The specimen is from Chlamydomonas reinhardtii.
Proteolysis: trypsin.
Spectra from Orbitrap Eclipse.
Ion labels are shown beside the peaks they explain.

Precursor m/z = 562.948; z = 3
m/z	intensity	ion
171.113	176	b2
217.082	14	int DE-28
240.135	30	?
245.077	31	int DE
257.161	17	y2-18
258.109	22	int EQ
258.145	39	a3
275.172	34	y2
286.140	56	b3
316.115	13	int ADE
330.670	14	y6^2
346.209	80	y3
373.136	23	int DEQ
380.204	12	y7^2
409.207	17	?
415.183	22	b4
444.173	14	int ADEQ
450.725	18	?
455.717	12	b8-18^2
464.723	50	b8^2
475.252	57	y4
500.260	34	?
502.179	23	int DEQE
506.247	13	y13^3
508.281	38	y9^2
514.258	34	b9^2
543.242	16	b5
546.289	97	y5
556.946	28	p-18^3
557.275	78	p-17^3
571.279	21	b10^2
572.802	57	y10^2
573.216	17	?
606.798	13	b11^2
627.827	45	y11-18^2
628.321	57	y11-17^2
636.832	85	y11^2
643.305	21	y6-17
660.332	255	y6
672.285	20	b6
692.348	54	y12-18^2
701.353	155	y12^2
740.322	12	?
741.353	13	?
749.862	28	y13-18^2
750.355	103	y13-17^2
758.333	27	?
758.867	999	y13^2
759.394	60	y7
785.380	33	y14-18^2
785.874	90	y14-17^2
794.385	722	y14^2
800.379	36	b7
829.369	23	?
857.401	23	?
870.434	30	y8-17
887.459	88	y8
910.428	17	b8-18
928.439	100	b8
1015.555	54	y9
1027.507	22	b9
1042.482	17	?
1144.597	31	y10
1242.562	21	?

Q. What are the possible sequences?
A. VADEQEKQVNAEAQK
Estimated confidence: 99%